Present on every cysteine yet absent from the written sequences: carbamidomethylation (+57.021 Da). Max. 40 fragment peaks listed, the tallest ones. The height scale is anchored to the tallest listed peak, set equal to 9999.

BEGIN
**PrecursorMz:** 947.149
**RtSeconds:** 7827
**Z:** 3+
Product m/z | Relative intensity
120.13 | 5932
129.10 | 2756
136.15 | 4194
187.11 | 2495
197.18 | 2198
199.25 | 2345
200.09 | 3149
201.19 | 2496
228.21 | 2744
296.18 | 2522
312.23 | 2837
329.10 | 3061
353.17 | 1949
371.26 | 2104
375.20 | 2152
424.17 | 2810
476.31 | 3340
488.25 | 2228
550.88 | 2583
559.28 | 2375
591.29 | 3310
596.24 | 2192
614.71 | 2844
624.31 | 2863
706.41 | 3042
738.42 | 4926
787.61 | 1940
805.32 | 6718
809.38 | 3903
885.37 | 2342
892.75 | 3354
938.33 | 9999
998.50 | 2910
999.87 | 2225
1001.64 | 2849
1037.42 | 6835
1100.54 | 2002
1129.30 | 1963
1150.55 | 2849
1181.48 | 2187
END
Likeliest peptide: IAQM[+15.9949]VFVPVVQAEFNLVEAFDATER [99%]
PTMs: oxidation on M4
Cleavages seen: 11 of 24
Neutral mass: 2838.425 Da
Peak labels:
| m/z | ion |
|---|---|
| 476.31 | y(4) |
| 591.29 | y(5) |
| 738.42 | y(6) |
| 809.38 | y(7) |
| 938.33 | y(8) |
| 1037.42 | y(9) |
| 1150.55 | y(10) |
| 559.28 | b(5) |
| 805.32 | b(7) |
| 1001.64 | b(9) |
| 1100.54 | b(10) |
| 550.88 | b(10)^2 |
| 885.37 | b(8)-NH3 |
| 296.18 | b(3)-NH3 or y(5)^2 |
| 706.41 | b(6) or y(12)^2 |
| 120.13 | immonium F |

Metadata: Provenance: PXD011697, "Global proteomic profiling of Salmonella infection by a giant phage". Source organism: Salmonella phage SPN3US. Sample conditions: material: cells; medium: M9CA medium with glucose. Peptides were produced with trypsin as the protease. What were the spectra measured on? Orbitrap Fusion Lumos. Fragment tolerance: 0.5 m/z.